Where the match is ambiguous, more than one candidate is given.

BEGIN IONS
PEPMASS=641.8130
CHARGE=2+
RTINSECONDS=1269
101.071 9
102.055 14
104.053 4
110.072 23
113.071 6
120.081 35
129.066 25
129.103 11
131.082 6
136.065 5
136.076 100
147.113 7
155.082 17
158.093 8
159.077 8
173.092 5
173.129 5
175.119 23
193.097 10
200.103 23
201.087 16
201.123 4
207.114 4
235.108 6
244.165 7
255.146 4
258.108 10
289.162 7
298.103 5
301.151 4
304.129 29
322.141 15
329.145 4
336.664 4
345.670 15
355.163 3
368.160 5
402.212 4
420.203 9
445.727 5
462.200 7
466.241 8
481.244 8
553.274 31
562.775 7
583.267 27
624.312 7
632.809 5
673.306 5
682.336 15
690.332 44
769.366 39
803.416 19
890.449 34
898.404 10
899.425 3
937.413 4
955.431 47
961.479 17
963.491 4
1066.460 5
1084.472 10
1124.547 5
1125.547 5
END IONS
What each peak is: 175.12: y1; 466.24: y4; 553.27: y5; 690.33: y6; 345.67: y6 2+; 803.42: y7; 402.21: y7 2+; 890.45: y8; 445.73: y8 2+; 961.48: y9; 481.24: y9 2+; 1124.55: y10; 562.78: y10 2+; 159.08: b2; 322.14: b3; 158.09: y1-NH3; 673.31: y6-NH3; 336.66: y6-H2O 2+; 304.13: b3-H2O; 462.20: b5-H2O; 131.08: a2; 632.81: precursor-H2O 2+; 173.13: internal SI-CO; 201.12: internal SI; 207.11: internal YA-CO; 235.11: internal YA; 110.07: Imm-H; 120.08: Imm-F; 136.08: Imm-Y; 1125.55: y10 M+1
Peptide: GTYASIHSSGFR (prob. 0.99)
Mods: none
Molecular formula: C56H83N17O18
Monoisotopic mass: 1281.6102 Da
Intensity explained: 56%
Bond coverage: 8 of 11
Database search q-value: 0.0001
Further peaks fit a co-eluting peptide: AGAEGESVYMNR, 2+, precursor 642.29. Ions: 129.07: b2; 200.10: b3; 289.16: y2; 329.15: b4; 420.20: y3; 583.27: y4; 682.34: y5; 769.37: y6; 898.40: y7; 955.43: y8; 1084.47: y9

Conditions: Proteolysis: trypsin. Ion dissociation was performed by HCD.